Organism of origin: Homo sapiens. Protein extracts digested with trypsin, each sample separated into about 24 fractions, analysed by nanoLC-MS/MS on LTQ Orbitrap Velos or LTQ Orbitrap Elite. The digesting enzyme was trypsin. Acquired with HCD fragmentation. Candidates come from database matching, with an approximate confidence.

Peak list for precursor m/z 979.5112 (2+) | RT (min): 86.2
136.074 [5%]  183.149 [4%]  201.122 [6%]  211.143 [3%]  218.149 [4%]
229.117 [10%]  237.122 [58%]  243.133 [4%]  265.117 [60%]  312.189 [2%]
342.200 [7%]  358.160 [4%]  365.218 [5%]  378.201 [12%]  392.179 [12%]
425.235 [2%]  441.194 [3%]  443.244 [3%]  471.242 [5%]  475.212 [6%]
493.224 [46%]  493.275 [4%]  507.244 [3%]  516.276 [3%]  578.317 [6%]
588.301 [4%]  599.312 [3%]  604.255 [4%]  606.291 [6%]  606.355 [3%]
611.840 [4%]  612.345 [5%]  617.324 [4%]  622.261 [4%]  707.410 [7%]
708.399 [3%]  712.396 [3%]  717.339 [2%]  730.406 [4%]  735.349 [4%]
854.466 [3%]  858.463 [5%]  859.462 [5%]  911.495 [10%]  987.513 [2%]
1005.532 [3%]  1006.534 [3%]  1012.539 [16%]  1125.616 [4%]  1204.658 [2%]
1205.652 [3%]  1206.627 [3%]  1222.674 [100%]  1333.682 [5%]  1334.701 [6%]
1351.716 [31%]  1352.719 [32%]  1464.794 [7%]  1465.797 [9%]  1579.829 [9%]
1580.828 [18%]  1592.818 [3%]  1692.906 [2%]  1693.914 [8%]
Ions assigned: {"218.149": "y2", "365.218": "y3", "493.275": "y4", "606.355": "y5", "707.410": "y6", "854.466": "y7", "911.495": "y8", "1012.539": "y9", "1125.616": "y10", "1222.674": "y11", "611.840": "y11 2+", "1351.716": "y12", "1464.794": "y13", "1579.829": "y14", "1692.906": "y15", "265.117": "b2", "378.201": "b3", "493.224": "b4", "735.349": "b6", "1592.818": "b14", "201.122": "y2-NH3", "1204.658": "y11-H2O", "1205.652": "y11-NH3", "1334.701": "y12-NH3", "475.212": "b4-H2O", "588.301": "b5-H2O", "717.339": "b6-H2O", "237.122": "a2", "183.149": "internal PI-CO", "211.143": "internal PI", "229.117": "internal LD", "243.133": "internal IE", "312.189": "internal PIT", "342.200": "internal LDI", "358.160": "internal DIE", "392.179": "internal YLD", "471.242": "internal LDIE", "516.276": "internal PITGF", "617.324": "internal PITGFT", "136.074": "imm Y", "612.345": "y11 2+ isotope", "1352.719": "y12 isotope", "1465.797": "y13 isotope", "1580.828": "y14 isotope", "1693.914": "y15 isotope"}
What it could be:
1. TYLDIEPITGFTLQFAK isolated at M+1 - 0.90
PTMs: none
Elemental formula: C93H141N19O27
Matched intensity: 89%
Bond coverage: 14 of 16
From protein: Platelet glycoprotein 4 (CD36, P16671)
Species: Homo sapiens
Measured neutral mass: 1957.008 Da (M+1 peak)
Order not shown by the fragments: T1-Y2, A16-K17